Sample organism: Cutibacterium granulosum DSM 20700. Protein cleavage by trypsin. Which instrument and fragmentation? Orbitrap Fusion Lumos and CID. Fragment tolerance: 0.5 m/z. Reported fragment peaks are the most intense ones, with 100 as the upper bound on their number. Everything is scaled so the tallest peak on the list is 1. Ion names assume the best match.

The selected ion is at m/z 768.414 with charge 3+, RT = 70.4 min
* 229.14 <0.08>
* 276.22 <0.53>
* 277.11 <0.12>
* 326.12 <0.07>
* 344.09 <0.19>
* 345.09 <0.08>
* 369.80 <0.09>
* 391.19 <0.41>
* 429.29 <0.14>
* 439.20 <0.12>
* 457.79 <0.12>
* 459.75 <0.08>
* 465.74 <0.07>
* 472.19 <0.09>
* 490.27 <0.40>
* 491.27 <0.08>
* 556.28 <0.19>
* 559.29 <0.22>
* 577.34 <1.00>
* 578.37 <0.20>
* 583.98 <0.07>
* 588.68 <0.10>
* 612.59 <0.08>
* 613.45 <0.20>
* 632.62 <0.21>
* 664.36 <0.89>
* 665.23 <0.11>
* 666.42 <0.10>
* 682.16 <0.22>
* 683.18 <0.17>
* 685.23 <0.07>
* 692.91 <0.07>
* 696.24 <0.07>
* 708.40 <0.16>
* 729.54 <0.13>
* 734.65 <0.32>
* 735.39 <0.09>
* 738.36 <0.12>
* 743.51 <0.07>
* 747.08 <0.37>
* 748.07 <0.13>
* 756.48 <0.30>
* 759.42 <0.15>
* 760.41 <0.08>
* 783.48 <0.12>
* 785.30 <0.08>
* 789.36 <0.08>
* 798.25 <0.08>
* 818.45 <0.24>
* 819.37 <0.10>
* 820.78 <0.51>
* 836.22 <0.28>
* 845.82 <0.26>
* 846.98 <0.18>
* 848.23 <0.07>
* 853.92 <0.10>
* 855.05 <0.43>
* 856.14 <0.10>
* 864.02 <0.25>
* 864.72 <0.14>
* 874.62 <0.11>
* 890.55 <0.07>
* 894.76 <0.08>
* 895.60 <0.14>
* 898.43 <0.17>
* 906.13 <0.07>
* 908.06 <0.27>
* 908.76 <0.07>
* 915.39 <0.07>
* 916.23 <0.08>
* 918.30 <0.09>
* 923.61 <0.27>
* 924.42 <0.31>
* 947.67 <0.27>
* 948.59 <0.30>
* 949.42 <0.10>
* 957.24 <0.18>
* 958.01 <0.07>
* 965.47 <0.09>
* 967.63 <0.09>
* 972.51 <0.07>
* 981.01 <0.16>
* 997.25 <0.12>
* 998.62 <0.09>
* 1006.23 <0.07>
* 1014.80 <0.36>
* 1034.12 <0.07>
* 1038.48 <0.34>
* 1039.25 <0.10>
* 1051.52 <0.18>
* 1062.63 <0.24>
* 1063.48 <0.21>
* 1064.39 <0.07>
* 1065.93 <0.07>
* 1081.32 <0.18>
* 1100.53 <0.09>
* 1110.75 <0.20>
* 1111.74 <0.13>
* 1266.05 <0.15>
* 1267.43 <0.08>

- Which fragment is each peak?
  y2: 276.22
y3: 391.19
y4: 490.27
y4+i: 491.27
b5 or y5-H2O: 559.29
y5: 577.34
y5+i: 578.37
b11^2: 612.59
y6: 664.36
y6+i: 665.23
b13^2: 734.65
a7: 743.51
y8-H2O: 818.45
b15^2: 820.78
b16-H2O^2: 855.05
b16^2 or y16-H2O^2: 864.02
b18^2: 957.24
y9: 965.47
b19^2: 1014.80
y19-H2O^2: 1034.12
b10: 1110.75
b10+i: 1111.74

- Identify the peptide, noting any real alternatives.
  AFLARPDLLILDEATSSVDTR 99%

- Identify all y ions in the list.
  y2, y3, y4, y5, y6 and y9.

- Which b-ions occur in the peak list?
  b10, b11, b13, b15, b18 and b19.